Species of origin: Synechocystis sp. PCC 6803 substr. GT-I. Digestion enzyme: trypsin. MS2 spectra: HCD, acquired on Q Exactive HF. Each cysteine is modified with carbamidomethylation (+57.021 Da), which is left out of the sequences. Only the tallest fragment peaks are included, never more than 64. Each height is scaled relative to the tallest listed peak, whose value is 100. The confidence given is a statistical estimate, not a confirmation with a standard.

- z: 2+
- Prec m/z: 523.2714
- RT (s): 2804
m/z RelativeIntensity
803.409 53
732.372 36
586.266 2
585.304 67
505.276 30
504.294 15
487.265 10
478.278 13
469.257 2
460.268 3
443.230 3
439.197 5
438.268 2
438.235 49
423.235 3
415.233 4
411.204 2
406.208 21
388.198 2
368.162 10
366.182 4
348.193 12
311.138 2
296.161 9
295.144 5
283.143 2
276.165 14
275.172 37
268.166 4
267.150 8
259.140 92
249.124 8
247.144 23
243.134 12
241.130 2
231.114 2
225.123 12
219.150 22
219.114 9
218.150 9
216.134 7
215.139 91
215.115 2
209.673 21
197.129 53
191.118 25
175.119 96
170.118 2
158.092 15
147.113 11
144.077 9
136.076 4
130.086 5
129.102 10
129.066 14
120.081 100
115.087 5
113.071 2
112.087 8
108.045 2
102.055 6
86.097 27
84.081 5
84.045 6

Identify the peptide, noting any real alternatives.
- EIAFFYGAK (confident, 99%)

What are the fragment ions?
84.045 Imm-E-H2O | 84.081 Imm-K-NH3 | 86.097 Imm-L/I | 102.055 a1 | 120.081 Imm-F | 129.066 int(GA) | 129.102 y1-H2O | 130.086 y1-NH3 | 136.076 Imm-Y | 147.113 y1 | 191.118 int(AF-CO) | 215.139 a2 | 218.150 y2 | 219.114 int(AF) | 225.123 b2-H2O | 243.134 b2 | 267.150 int(FF-CO) | 275.172 y3 | 283.143 int(FY-CO) | 295.144 int(FF) | 296.161 b3-H2O | 311.138 int(FY) | 366.182 int(AFF) | 368.162 int(FYG) | 438.235 y4 | 439.197 int(FYGA) | 443.230 b4-H2O | 585.304 y5 | 732.372 y6 | 803.409 y7

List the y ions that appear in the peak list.
y1, y2, y3, y4, y5, y6 and y7.

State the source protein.
Ssr1528 protein (ssr1528, P74769), residues 86 to 94.

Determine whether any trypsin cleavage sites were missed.
None were missed.

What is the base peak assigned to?
The ion Imm-F accounts for m/z 120.081: the immonium ion of phenylalanine.